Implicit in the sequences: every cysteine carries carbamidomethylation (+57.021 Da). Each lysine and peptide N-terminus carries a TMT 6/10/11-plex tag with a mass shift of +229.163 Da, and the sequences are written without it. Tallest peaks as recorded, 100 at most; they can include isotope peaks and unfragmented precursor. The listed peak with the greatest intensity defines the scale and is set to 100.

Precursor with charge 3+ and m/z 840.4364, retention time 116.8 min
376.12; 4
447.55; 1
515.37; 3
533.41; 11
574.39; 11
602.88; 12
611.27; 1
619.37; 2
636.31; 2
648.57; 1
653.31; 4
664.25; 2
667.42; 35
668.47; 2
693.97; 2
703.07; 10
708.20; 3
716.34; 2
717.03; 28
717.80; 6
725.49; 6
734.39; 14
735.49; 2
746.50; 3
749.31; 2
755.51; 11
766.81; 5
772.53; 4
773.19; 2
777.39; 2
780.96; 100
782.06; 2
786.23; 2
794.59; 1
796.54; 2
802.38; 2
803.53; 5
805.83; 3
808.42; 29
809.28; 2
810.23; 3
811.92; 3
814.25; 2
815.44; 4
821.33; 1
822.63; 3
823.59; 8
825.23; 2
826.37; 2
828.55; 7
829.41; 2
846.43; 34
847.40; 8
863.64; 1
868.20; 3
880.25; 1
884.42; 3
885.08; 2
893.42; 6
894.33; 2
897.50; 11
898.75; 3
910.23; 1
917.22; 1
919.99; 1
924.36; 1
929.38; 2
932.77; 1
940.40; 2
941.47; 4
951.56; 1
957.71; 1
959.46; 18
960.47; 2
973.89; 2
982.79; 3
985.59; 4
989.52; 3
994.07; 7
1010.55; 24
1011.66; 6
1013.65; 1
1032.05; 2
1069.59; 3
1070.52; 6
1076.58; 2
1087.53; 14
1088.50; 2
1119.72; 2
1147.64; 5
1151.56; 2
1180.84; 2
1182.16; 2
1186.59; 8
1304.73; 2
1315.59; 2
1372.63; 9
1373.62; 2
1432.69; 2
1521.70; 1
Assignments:
- y4, 533.41
- y6, 749.31
- y7, 846.43
- y8, 959.46
- y9, 1087.53
- y10, 1186.59
- y11, 1315.59
- y12, 1372.63
- y13++, 755.51
- y14++, 811.92
- y15++, 893.42
- b4, 734.39
- b5, 897.50
- b6, 1010.55
- b7, 1147.64
- b7++, 574.39
- b8++, 602.88
- b9++, 667.42
- b10, 1432.69
- b10++, 717.03
- b11++, 780.96
- b15++, 994.07
- y8-H2O, 941.47
- y9-NH3, 1070.52
- b4 isotope, 735.49
- y7 isotope, 847.40
- y8 isotope, 960.47
- b6 isotope, 1011.66
- y9 isotope, 1088.50
- y12 isotope, 1373.62
Matches:
1) YLLDYLHGEVQIPTDEQTR, 99%
Modifications: only the fixed ones
Molecular formula: C110[13C]4H176N27[15N]O36
Explained intensity: 66%
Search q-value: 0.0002
Protein's organism: Homo sapiens
Measured neutral mass: 2518.287 Da
Residues whose order the peaks leave open: Y1-D4, T14-D15, E16-R19

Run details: The sample derives from Homo sapiens. Conditions of this sample: fraction: 17. Digestion was done with trypsin. MS/MS on Orbitrap Fusion Lumos, fragmentation by CID. Fragment tolerance: 0.5 m/z.